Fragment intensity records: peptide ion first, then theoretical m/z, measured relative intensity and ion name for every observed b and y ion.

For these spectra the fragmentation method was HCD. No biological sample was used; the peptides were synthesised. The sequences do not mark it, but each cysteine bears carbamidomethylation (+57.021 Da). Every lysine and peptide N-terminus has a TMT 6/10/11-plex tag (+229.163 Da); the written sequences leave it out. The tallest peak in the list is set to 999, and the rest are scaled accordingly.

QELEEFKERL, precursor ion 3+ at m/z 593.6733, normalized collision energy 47
<peaks>
120.081 = 340 immonium F
132.102 = 40 y(1)
288.203 = 250 y(2)
358.229 = 519 b(1)
417.246 = 80 y(3)
461.290 = 40 y(5)^2+
487.271 = 999 b(2)
525.811 = 20 y(6)^2+
590.332 = 90 y(7)^2+
600.355 = 470 b(3)
681.887 = 30 b(7)^2+
711.396 = 50 y(9)^2+
729.398 = 380 b(4)
746.408 = 60 b(8)^2+
774.503 = 40 y(4)
858.441 = 210 b(5)
921.572 = 20 y(5)
1005.509 = 80 b(6)
1179.657 = 70 y(7)
1292.741 = 30 y(8)
1421.784 = 40 y(9)
</peaks>

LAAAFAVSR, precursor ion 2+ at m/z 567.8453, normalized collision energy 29
<peaks>
175.119 = 619 y(1)
262.151 = 40 y(2)
343.254 = 709 b(1)
361.219 = 30 y(3)
414.291 = 310 b(2)
432.257 = 80 y(4)
485.328 = 180 b(3)
556.366 = 350 b(4)
579.325 = 110 y(5)
650.362 = 180 y(6)
703.434 = 380 b(5)
721.399 = 340 y(7)
774.471 = 919 b(6)
792.436 = 999 y(8)
873.540 = 509 b(7)
960.572 = 280 b(8)
</peaks>

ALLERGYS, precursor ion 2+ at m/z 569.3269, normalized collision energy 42
<peaks>
106.050 = 100 y(1)
301.207 = 689 b(1)
406.763 = 350 b(5)^2+
414.291 = 999 b(2)
435.274 = 190 b(6)^2+
482.236 = 320 y(4)
516.806 = 50 b(7)^2+
527.375 = 969 b(3)
611.278 = 150 y(5)
656.418 = 599 b(4)
724.362 = 170 y(6)
837.446 = 240 y(7)
</peaks>

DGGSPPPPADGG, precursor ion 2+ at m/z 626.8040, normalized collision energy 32
<peaks>
248.088 = 70 y(3)
345.197 = 150 b(1)
416.178 = 150 y(5)
459.240 = 120 b(3)
513.230 = 430 y(6)
546.272 = 999 b(4)
610.283 = 230 y(7)
643.325 = 190 b(5)
707.336 = 300 y(8)
740.378 = 230 b(6)
1005.520 = 80 b(9)
</peaks>

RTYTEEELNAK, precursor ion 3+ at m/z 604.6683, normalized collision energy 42
<peaks>
193.639 = 50 b(1)^2+
244.163 = 50 b(2)^2+
325.695 = 50 b(3)^2+
376.219 = 90 b(4)^2+
376.276 = 889 y(1)
386.271 = 110 b(1)
440.740 = 420 b(5)^2+
447.313 = 909 y(2)
487.319 = 20 b(2)
505.261 = 709 b(6)^2+
561.356 = 999 y(3)
569.783 = 889 b(7)^2+
626.325 = 120 b(8)^2+
650.382 = 20 b(3)
674.440 = 260 y(4)
683.346 = 120 b(9)^2+
718.865 = 20 b(10)^2+
751.430 = 40 b(4)
803.482 = 70 y(5)
880.473 = 100 b(5)
932.525 = 40 y(6)
1009.515 = 130 b(6)
1061.568 = 10 y(7)
1138.558 = 200 b(7)
1251.642 = 20 b(8)
1365.685 = 20 b(9)
</peaks>

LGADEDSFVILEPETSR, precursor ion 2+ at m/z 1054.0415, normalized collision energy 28
<peaks>
175.119 = 90 y(1)
262.151 = 30 y(2)
343.254 = 300 b(1)
363.199 = 160 y(3)
400.276 = 80 b(2)
471.313 = 110 b(3)
586.340 = 569 b(4)
589.294 = 999 y(5)
639.340 = 10 y(11)^2+
715.382 = 100 b(5)
718.337 = 170 y(6)
830.409 = 549 b(6)
831.421 = 260 y(7)
917.441 = 60 b(7)
944.505 = 170 y(8)
1043.573 = 70 y(9)
1064.510 = 140 b(8)
1163.578 = 200 b(9)
1190.642 = 40 y(10)
1276.662 = 180 b(10)
1277.674 = 430 y(11)
1389.746 = 110 b(11)
1392.701 = 50 y(12)
1518.789 = 330 b(12)
1521.743 = 180 y(13)
1636.770 = 30 y(14)
1707.807 = 20 y(15)
1744.884 = 20 b(14)
1764.829 = 80 y(16)
1932.964 = 10 b(16)
</peaks>

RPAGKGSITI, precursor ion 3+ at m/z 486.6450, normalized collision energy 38
<peaks>
132.102 = 509 y(1)
193.639 = 310 b(1)^2+
233.150 = 999 y(2)
242.166 = 10 b(2)^2+
277.684 = 20 b(3)^2+
306.195 = 10 b(4)^2+
386.271 = 290 b(1)
484.824 = 70 b(5)^2+
513.335 = 110 b(6)^2+
536.832 = 120 y(9)^2+
554.361 = 30 b(3)
556.851 = 509 b(7)^2+
611.383 = 40 b(4)
613.393 = 270 b(8)^2+
663.917 = 130 b(9)^2+
904.567 = 20 y(7)
1072.656 = 80 y(9)
</peaks>

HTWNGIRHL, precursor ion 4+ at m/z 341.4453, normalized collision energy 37
<peaks>
132.102 = 220 y(1)
135.084 = 20 y(2)^2+
184.118 = 440 b(1)^2+
234.642 = 70 b(2)^2+
269.161 = 310 y(2)
298.187 = 50 y(5)^2+
327.682 = 50 b(3)^2+
367.229 = 999 b(1)
384.703 = 40 b(4)^2+
413.214 = 40 b(5)^2+
425.262 = 310 y(3)
468.277 = 380 b(2)
538.346 = 70 y(4)
595.367 = 200 y(5)
654.356 = 20 b(3)
709.410 = 280 y(6)
768.399 = 30 b(4)
825.421 = 40 b(5)
895.490 = 20 y(7)
938.505 = 20 b(6)
</peaks>

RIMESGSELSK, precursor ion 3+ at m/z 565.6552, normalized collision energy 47
<peaks>
193.639 = 130 b(1)^2+
315.702 = 20 b(3)^2+
376.276 = 509 y(1)
380.223 = 140 b(4)^2+
386.271 = 190 b(1)
423.739 = 80 b(5)^2+
452.250 = 110 b(6)^2+
463.308 = 999 y(2)
495.766 = 130 b(7)^2+
499.355 = 30 b(2)
560.287 = 150 b(8)^2+
576.392 = 290 y(3)
630.396 = 30 b(3)
705.434 = 80 y(4)
759.438 = 70 b(4)
792.466 = 40 y(5)
849.488 = 40 y(6)
903.492 = 50 b(6)
990.524 = 60 b(7)
1119.567 = 110 b(8)
</peaks>

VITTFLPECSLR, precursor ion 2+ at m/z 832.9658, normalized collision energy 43
<peaks>
175.119 = 470 y(1)
288.203 = 100 y(2)
329.239 = 999 b(1)
375.235 = 80 y(3)
442.323 = 320 b(2)
535.266 = 310 y(4)
543.370 = 260 b(3)
644.418 = 380 b(4)
664.308 = 20 y(5)
761.361 = 330 y(6)
791.486 = 310 b(5)
874.445 = 90 y(7)
904.570 = 200 b(6)
1021.514 = 90 y(8)
1122.561 = 100 y(9)
1223.609 = 160 y(10)
1336.693 = 200 y(11)
</peaks>

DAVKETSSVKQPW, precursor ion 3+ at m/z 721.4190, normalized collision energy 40
<peaks>
205.097 = 370 y(1)
302.150 = 999 y(2)
345.197 = 709 b(1)
416.234 = 430 b(2)
430.208 = 10 y(3)
436.784 = 150 b(4)^2+
501.305 = 230 b(5)^2+
515.303 = 270 b(3)
551.829 = 120 b(6)^2+
595.345 = 150 b(7)^2+
638.861 = 240 b(8)^2+
688.395 = 120 b(9)^2+
787.466 = 120 y(4)
824.477 = 30 y(10)^2+
867.024 = 50 b(10)^2+
872.561 = 40 b(4)
874.011 = 20 y(11)^2+
886.535 = 40 y(5)
909.530 = 90 y(12)^2+
931.054 = 30 b(11)^2+
973.567 = 40 y(6)
1001.603 = 50 b(5)
1060.599 = 40 y(7)
1102.651 = 30 b(6)
1161.646 = 50 y(8)
1189.683 = 40 b(7)
1276.715 = 50 b(8)
1290.689 = 20 y(9)
1375.783 = 10 b(9)
</peaks>

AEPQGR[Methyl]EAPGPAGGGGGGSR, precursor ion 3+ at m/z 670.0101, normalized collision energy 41
<peaks>
175.119 = 190 y(1)
301.207 = 150 b(1)
386.688 = 80 y(10)^2+
430.250 = 420 b(2)
441.753 = 60 b(6)^2+
463.726 = 80 y(12)^2+
506.275 = 70 b(7)^2+
541.793 = 50 b(8)^2+
547.258 = 90 y(7)
604.280 = 230 y(8)
618.830 = 190 b(10)^2+
655.361 = 140 b(4)
675.317 = 160 y(9)
712.383 = 60 b(5)
731.386 = 70 b(13)^2+
772.370 = 190 y(10)
789.890 = 340 y(18)^2+
829.391 = 250 y(11)
845.429 = 50 b(17)^2+
854.411 = 60 y(19)^2+
926.444 = 999 y(12)
997.481 = 180 y(13)
1126.524 = 80 y(14)
</peaks>

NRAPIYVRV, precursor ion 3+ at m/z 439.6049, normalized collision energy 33
<peaks>
118.086 = 130 y(1)
250.661 = 999 b(2)^2+
268.663 = 60 y(4)^2+
274.187 = 90 y(2)
286.179 = 450 b(3)^2+
334.706 = 60 b(4)^2+
344.213 = 100 b(1)
373.256 = 160 y(3)
373.732 = 180 y(6)^2+
391.248 = 559 b(5)^2+
472.779 = 869 b(6)^2+
487.301 = 70 y(8)^2+
522.314 = 420 b(7)^2+
536.319 = 859 y(4)
649.403 = 320 y(5)
746.456 = 799 y(6)
817.493 = 220 y(7)
</peaks>

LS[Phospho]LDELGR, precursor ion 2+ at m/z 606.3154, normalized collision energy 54
<peaks>
175.119 = 999 y(1)
232.140 = 210 y(2)
343.254 = 450 b(1)
345.224 = 400 y(3)
474.267 = 430 y(4)
589.294 = 60 y(5)
702.378 = 40 y(6)
</peaks>